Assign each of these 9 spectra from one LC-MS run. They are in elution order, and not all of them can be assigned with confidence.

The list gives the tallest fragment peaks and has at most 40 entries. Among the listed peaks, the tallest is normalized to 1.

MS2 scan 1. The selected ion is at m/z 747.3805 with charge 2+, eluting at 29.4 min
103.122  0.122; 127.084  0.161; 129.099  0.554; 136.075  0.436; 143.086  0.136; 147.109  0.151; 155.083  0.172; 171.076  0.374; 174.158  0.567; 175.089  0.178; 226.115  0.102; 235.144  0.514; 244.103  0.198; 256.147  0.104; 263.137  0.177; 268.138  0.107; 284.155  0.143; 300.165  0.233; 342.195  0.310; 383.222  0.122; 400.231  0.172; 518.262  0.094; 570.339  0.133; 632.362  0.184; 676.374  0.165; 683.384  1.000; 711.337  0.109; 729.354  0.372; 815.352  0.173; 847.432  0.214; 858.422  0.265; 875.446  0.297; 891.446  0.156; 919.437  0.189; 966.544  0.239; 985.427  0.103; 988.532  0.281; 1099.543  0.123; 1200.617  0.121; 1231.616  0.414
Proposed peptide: YVDQIQDGVDTIK
Conf.: likely, 80%
Also possible: something else - unlikely, 20%
Assignments: 136.075 -> imm(Y) | 235.144 -> a2 | 263.137 -> b2 | 632.362 -> y6 | 729.354 -> b6-H2O | 858.422 -> y8-NH3 | 875.446 -> y8 | 988.532 -> y9 | 1231.616 -> y11

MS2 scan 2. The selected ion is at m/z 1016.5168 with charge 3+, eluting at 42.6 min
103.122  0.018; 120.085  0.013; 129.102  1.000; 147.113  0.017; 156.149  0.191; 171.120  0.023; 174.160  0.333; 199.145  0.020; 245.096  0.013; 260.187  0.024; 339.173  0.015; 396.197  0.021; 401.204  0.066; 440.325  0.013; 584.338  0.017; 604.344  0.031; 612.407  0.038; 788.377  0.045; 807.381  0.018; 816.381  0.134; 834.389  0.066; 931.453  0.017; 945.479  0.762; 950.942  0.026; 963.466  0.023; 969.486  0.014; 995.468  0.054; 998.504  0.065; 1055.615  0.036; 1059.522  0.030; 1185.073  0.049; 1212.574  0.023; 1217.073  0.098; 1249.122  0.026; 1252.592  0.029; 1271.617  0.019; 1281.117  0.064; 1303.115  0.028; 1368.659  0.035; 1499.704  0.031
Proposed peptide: KVVITAPSSTAPM(ox)FVMGVNEDKYTSDLK picked at isotope +3
Conf.: probable, 85%
Also possible: something else - unlikely, 15%
Modified residues: oxidation on M13
Theoretical neutral mass: 3043.5246 Da
Organism: Saccharomyces cerevisiae
Assignments: 129.102 -> y1-H2O | 147.113 -> y1 | 440.325 -> b4 | 612.407 -> b6 | 963.466 -> y17-CH4SO 2+ | 969.486 -> y8 | 995.468 -> y17 2+ | 1055.615 -> b11 | 1185.073 -> y22-CH4SO 2+ | 1212.574 -> y10 | 1217.073 -> y22 2+ | 1252.592 -> y23 2+ | 1303.115 -> y24 2+ | 1368.659 -> y12 | 1499.704 -> y13

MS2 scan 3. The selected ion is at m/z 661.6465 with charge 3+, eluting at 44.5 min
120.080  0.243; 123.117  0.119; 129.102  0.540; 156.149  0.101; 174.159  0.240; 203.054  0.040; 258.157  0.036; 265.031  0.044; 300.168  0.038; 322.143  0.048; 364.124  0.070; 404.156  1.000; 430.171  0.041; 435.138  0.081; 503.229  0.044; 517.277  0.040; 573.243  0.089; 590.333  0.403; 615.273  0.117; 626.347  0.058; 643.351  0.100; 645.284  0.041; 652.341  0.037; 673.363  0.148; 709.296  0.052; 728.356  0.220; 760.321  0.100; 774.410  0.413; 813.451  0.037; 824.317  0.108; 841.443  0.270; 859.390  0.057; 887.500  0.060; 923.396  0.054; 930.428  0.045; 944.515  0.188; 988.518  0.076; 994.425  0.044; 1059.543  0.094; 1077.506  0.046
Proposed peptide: ERDVDIIFAVDNSADM(ox)R picked at isotope +1
Conf.: probable, 90%
Modified residues: oxidation on M16
Theoretical neutral mass: 1980.9211 Da
Organism: Saccharomyces cerevisiae
Assignments: 120.080 -> imm(F) | 258.157 -> a2 | 404.156 -> y7-NH3 2+ | 615.273 -> b5 | 709.296 -> y6 | 728.356 -> b6 | 760.321 -> y7-CH4SO | 813.451 -> a7 | 824.317 -> y7 | 841.443 -> b7 | 859.390 -> y8-CH4SO | 923.396 -> y8 | 930.428 -> y9-CH4SO | 988.518 -> b8 | 994.425 -> y9 | 1059.543 -> b9

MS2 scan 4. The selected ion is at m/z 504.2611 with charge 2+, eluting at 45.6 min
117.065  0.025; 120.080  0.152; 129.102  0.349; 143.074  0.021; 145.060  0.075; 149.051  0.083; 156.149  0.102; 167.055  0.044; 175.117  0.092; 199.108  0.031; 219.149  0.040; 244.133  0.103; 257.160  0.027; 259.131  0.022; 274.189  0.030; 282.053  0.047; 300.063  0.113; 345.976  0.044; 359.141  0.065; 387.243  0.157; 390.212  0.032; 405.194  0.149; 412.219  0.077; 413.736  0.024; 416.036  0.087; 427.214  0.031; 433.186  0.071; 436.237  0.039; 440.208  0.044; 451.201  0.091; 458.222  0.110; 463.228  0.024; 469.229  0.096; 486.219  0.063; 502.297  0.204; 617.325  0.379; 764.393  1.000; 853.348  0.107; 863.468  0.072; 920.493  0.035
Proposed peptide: SGVFDDLVR
Conf.: confident, 99%
Modified residues: none
Theoretical neutral mass: 1006.5084 Da
Precursor mass error: -0.7 ppm
Organism: Saccharomyces cerevisiae
Peptide ends: one end was not made by the enzyme
Assignments: 117.065 -> a2 | 120.080 -> imm(F) | 145.060 -> b2 | 175.117 -> y1 | 244.133 -> b3 | 257.160 -> y2-NH3 | 274.189 -> y2 | 502.297 -> y4 | 617.325 -> y5 | 764.393 -> y6 | 863.468 -> y7 | 920.493 -> y8

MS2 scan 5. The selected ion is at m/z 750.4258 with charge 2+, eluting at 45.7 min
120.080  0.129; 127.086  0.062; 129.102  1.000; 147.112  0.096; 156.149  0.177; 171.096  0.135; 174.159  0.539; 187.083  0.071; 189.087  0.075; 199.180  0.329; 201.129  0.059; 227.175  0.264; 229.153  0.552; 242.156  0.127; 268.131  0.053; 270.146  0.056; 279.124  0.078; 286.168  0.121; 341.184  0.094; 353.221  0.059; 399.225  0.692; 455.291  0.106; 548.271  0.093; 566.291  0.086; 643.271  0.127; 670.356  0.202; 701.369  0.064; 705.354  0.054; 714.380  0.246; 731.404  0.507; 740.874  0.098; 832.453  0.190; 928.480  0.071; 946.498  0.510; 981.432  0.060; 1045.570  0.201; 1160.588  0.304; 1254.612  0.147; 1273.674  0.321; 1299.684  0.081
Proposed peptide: LILDVNTPTSAISR
Conf.: probable, 90%
Modified residues: none
Theoretical neutral mass: 1498.8355 Da
Precursor mass error: +1.0 ppm
Organism: Saccharomyces cerevisiae
Peptide ends: one end was not made by the enzyme
Assignments: 199.180 -> a2 | 227.175 -> b2 | 455.291 -> b4 | 714.380 -> y7-NH3 | 731.404 -> y7 | 832.453 -> y8 | 928.480 -> y9-H2O | 946.498 -> y9 | 1045.570 -> y10 | 1160.588 -> y11 | 1273.674 -> y12

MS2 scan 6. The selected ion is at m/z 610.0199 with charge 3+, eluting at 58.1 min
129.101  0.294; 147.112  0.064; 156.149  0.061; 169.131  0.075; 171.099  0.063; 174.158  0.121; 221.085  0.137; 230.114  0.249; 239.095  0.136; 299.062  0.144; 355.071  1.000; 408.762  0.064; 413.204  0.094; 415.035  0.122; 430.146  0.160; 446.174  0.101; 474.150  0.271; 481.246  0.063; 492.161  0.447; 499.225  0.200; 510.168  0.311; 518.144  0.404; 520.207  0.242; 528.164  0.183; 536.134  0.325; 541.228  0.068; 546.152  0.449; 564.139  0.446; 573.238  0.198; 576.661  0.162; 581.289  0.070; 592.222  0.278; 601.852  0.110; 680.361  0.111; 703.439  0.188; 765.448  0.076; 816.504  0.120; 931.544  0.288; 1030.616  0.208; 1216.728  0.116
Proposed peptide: VPTVDVSVVDLTVKLDK picked at isotope +1
Conf.: probable, 90%
Modified residues: none
Theoretical neutral mass: 1826.0401 Da
Organism: Saccharomyces cerevisiae
Assignments: 129.101 -> y1-H2O | 147.112 -> y1 | 169.131 -> a2 | 408.762 -> y7 2+ | 576.661 -> y16 3+ | 680.361 -> b7-H2O | 703.439 -> y6 | 765.448 -> y14 2+ | 816.504 -> y7 | 931.544 -> y8 | 1030.616 -> y9 | 1216.728 -> y11

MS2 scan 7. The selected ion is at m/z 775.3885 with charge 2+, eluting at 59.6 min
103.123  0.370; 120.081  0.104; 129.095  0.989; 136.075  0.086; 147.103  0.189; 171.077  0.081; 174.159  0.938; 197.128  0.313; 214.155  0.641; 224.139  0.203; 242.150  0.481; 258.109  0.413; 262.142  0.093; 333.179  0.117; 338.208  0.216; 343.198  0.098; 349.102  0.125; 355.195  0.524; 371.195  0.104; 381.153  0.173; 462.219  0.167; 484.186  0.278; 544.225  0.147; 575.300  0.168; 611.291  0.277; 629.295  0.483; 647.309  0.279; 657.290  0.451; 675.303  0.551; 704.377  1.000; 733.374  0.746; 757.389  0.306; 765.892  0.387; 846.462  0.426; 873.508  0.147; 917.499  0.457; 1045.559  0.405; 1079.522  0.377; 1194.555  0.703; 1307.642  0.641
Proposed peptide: QLLC(mmts)GAAIGTIEADK picked at isotope +1
Conf.: confident, 99%
Modified residues: methylthio (MMTS) blocking on C4
Theoretical neutral mass: 1547.7688 Da
Organism: Saccharomyces cerevisiae
Assignments: 214.155 -> a2 | 224.139 -> b2-H2O | 242.150 -> b2 | 262.142 -> y2 | 333.179 -> y3 | 338.208 -> b3-NH3 | 343.198 -> int AIGT | 349.102 -> int C(mmts)GAA | 462.219 -> y4 | 544.225 -> b5-NH3 | 733.374 -> y7 | 765.892 -> parent-H2O 2+ | 846.462 -> y8 | 917.499 -> y9 | 1045.559 -> y11 | 1194.555 -> y12 | 1307.642 -> y13

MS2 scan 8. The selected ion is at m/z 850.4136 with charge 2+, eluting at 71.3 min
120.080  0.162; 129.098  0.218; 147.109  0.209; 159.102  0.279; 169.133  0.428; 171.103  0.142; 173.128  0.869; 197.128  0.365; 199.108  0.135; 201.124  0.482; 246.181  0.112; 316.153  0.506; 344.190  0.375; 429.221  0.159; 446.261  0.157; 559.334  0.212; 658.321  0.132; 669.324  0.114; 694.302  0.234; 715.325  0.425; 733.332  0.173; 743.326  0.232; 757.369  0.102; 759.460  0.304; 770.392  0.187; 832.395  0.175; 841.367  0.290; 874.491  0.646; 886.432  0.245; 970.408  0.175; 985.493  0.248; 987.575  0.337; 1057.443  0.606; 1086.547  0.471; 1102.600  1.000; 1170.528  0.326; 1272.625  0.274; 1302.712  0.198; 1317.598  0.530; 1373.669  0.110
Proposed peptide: SVPVFLSEFGC(mmts)NQVK
Conf.: confident, 99%
Modified residues: methylthio (MMTS) blocking on C11
Theoretical neutral mass: 1698.8109 Da
Precursor mass error: +1.0 ppm
Organism: Saccharomyces cerevisiae
Peptide ends: one end was not made by the enzyme
Assignments: 120.080 -> imm(F) | 246.181 -> y2 | 694.302 -> y6 | 757.369 -> y13 2+ | 841.367 -> y7 | 970.408 -> y8 | 1057.443 -> y9 | 1170.528 -> y10 | 1317.598 -> y11

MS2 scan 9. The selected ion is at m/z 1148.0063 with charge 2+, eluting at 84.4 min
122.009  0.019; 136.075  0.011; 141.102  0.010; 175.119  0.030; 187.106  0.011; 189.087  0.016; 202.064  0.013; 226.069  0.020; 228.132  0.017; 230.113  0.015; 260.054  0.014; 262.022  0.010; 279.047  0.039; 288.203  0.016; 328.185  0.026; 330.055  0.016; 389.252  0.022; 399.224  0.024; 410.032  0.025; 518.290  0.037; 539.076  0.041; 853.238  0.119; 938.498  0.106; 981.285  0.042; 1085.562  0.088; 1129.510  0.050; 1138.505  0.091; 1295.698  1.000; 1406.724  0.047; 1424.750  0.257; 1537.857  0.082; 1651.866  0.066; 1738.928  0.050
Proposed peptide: QC(mmts)C(mmts)ESNLEPLFSGYIETLR picked at isotope +1
Conf.: confident, 98%
Modified residues: methylthio (MMTS) blocking on C2 and methylthio (MMTS) blocking on C3
Theoretical neutral mass: 2292.9887 Da
Assignments: 136.075 -> imm(Y) | 175.119 -> y1 | 228.132 -> int NL | 260.054 -> b2-H2O | 279.047 -> int C(mmts)E | 288.203 -> y2 | 389.252 -> y3 | 410.032 -> b3-NH3 | 518.290 -> y4 | 539.076 -> b4-NH3 | 853.238 -> b7-NH3 | 938.498 -> y8 | 981.285 -> b8-H2O | 1085.562 -> y9 | 1138.505 -> parent-H2O 2+ | 1295.698 -> y11 | 1406.724 -> y12-H2O | 1424.750 -> y12 | 1651.866 -> y14 | 1738.928 -> y15

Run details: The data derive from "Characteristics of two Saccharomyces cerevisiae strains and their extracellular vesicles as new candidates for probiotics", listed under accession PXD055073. The sample is from Saccharomyces cerevisiae. The study compares the probiotic properties of two Saccharomyces cerevisiae strains with a commercial probiotic yeast (S. boulardii) and characterises their extracellular vesicles. The vesicles were isolated by multistep filtration and their protein cargo was profiled by LC-MS/MS to find extracellular vesicle marker proteins. Conditions of this sample: material: extracellular vesicles. Peptides were produced with trypsin as the protease. Which instrument? Q Exactive.